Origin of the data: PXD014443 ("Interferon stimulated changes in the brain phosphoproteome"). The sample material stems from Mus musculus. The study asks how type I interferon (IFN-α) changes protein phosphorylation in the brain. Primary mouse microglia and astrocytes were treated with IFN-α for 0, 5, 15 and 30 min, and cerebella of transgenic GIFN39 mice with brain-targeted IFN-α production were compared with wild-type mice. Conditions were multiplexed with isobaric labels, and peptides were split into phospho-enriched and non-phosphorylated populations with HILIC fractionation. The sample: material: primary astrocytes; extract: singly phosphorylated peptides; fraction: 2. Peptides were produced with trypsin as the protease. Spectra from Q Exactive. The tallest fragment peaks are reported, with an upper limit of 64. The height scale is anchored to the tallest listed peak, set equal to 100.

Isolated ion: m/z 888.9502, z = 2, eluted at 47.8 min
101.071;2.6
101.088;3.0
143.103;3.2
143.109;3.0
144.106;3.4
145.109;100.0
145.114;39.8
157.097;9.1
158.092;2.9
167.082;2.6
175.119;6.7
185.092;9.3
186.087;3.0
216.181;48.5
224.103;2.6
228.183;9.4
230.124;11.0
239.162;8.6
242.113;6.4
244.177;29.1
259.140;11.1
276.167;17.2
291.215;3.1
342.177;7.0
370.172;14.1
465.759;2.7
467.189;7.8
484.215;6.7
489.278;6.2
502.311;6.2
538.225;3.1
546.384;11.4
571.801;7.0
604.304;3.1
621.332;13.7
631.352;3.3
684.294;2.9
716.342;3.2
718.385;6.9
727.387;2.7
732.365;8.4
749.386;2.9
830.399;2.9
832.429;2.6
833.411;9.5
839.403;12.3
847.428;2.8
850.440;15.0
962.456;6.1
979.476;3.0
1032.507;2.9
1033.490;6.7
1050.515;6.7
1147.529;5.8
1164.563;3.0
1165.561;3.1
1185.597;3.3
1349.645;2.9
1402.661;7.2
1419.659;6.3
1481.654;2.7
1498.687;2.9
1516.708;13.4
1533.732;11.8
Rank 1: (+144.10)-VPSGQNAETQK(+144.10)TDN
Chance of being right: 99%
Lower-ranked matches: n/a
Precursor error: -2.0 ppm; Share of listed intensity explained: 60%; Bonds covered: 8 of 13; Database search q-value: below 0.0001; Source protein: N-alpha-acetyltransferase 50 (Naa50, Q6PGB6); Neutral mass: 1775.886 Da; Stretches of unproven order: P2-S3, G4-Q5, K11-N14
Marked peaks:
- 101.07: imm Q
- 145.11: intact tag
- 216.18: a1
- 224.10: int. PSG-18
- 242.11: int. PSG
- 244.18: b1
- 370.17: int. PSGQ
- 484.22: int. PSGQN
- 489.28: int. K(+144.10)TD
- 502.31: int. TQK(+144.10)
- 604.30: y4-17
- 621.33: y4
- 631.35: int. ETQK(+144.10)
- 727.39: b6
- 732.37: y5-17
- 749.39: y5
- 832.43: y6-18
- 833.41: y6-17
- 850.44: y6
- 962.46: y7-17
- 979.48: y7
- 1032.51: y8-18
- 1033.49: y8-17
- 1050.52: y8
- 1147.53: y9-17
- 1164.56: y9
- 1165.56: y9 iso1
- 1349.65: y11
- 1419.66: y12-17
- 1516.71: y13-17
- 1533.73: y13